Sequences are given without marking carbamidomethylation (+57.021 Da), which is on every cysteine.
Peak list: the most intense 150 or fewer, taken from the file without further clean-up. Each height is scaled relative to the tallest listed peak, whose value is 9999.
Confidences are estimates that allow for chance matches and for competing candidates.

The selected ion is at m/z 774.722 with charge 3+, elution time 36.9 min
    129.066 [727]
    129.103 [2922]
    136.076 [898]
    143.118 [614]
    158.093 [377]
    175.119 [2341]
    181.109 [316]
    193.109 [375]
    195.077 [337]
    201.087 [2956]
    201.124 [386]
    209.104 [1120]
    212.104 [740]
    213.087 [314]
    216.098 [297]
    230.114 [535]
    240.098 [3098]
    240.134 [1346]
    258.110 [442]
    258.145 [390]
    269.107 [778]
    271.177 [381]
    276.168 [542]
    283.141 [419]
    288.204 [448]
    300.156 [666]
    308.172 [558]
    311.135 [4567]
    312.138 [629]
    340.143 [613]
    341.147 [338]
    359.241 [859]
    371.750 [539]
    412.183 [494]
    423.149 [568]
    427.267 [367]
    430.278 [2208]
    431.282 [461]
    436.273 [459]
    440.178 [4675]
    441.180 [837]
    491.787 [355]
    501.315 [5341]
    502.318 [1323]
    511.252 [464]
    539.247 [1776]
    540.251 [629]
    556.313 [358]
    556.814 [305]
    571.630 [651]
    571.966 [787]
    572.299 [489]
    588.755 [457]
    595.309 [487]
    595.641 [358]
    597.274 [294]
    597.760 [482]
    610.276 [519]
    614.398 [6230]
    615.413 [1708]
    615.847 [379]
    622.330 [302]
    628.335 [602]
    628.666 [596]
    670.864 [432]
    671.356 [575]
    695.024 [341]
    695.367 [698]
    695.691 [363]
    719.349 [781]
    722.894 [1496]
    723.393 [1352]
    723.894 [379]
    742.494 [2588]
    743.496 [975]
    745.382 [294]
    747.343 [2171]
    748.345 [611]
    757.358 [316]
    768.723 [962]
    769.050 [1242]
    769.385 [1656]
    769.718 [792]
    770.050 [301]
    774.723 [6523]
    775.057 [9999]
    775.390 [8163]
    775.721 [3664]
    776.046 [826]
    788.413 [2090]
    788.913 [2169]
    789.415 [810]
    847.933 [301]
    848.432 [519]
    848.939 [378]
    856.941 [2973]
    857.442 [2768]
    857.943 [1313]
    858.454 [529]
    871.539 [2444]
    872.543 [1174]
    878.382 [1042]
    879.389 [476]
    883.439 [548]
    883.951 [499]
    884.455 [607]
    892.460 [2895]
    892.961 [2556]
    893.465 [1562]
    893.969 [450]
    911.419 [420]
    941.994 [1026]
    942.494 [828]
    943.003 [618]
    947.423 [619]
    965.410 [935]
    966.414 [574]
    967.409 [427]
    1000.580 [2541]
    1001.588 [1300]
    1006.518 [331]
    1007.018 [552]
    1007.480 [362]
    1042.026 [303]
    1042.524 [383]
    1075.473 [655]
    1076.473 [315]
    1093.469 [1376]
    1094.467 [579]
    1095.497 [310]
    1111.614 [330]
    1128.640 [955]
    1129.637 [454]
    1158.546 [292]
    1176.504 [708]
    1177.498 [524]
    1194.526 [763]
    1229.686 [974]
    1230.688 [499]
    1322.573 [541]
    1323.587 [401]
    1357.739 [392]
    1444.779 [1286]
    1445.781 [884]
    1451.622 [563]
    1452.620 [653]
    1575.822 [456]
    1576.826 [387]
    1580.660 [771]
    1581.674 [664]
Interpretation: [-17.0265]-QQAEVAHMSQTQEEKLAAALR [very high, 99%]
Mods: cyclisation to pyroglutamate on the N-terminus | Elemental formula: C97H160N30O34S | Calculated mass: 2321.1434 Da | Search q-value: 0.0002 | Neutral mass: 2321.144 Da
Annotation: y1 175.119; y2 288.204; y3 359.241; y4 430.278; y5 501.315; y6 614.398; y7 742.494; y7++ 371.750; y8 871.539; y8++ 436.273; y9 1000.580; y10 1128.640; y11 1229.686; y12 1357.739; y13 1444.779; y13++ 722.894; y14 1575.822; y14++ 788.413; y15++ 856.941; y16++ 892.460; y17++ 941.994; y18++ 1006.518; y19++ 1042.026; y19+++ 695.024; b2 240.098; b3 311.135; b4 440.178; b5 539.247; b7 747.343; b8 878.382; b9 965.410; b10 1093.469; b11 1194.526; b11++ 597.760; b12 1322.573; b13 1451.622; b14 1580.660; b16++ 911.419; y1-NH3 158.093; y2-NH3 271.177; y8-H2O++ 427.267; y9-H2O++ 491.787; y10-NH3 1111.614; y10-NH3++ 556.313; y12-NH3++ 670.864; y15-H2O++ 847.933; y15-NH3++ 848.432; b4-NH3 423.149; b10-H2O 1075.473; b11-H2O 1176.504; b11-H2O++ 588.755; a2 212.104; a3 283.141; a4 412.183; a5 511.252; a7 719.349; prec-H2O+++ 768.723; prec+++ 774.723; int. AH-CO 181.109; int. AE 201.087; int. AH 209.104; int. SQ 216.098; int. QT 230.114; int. EK-H2O 240.134; int. QE 258.110; int. EK 258.145; int. HM 269.107; int. AEV 300.156; int. VAH 308.172; int. AHM 340.143; b3 M+1 312.138; y4 M+1 431.282; b4 M+1 441.180; y5 M+1 502.318; b5 M+1 540.251; y10-NH3++ M+1 556.814; y13++ M+1 723.393; y13++ M+2 723.894; y7 M+1 743.496; b7 M+1 748.345; prec+++ M+1 775.057; prec+++ M+2 775.390; prec+++ M+3 775.721; y14++ M+1 788.913; y14++ M+2 789.415; y15-NH3++ M+1 848.939; y15++ M+1 857.442; y15++ M+2 857.943; y8 M+1 872.543; b8 M+1 879.389; y16++ M+1 892.961; y16++ M+2 893.465; y16++ M+3 893.969; y17++ M+1 942.494; y17++ M+2 943.003; b9 M+1 966.414; b9 M+2 967.409; y9 M+1 1001.588; y18++ M+1 1007.018; y19++ M+1 1042.524; b10-H2O M+1 1076.473; b10 M+1 1094.467; y10 M+1 1129.637; b11-H2O M+1 1177.498; y11 M+1 1230.688; b12 M+1 1323.587; y13 M+1 1445.781; b13 M+1 1452.620; y14 M+1 1576.826; b14 M+1 1581.674

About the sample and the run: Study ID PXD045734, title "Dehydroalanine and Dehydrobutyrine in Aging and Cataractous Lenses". Sampled organism(s): Homo sapiens. Experimental condition: material: lens fiber cells; extract: urea-insoluble fraction. Proteins were digested with trypsin. The instrument was Q Exactive, and the fragmentation method was HCD.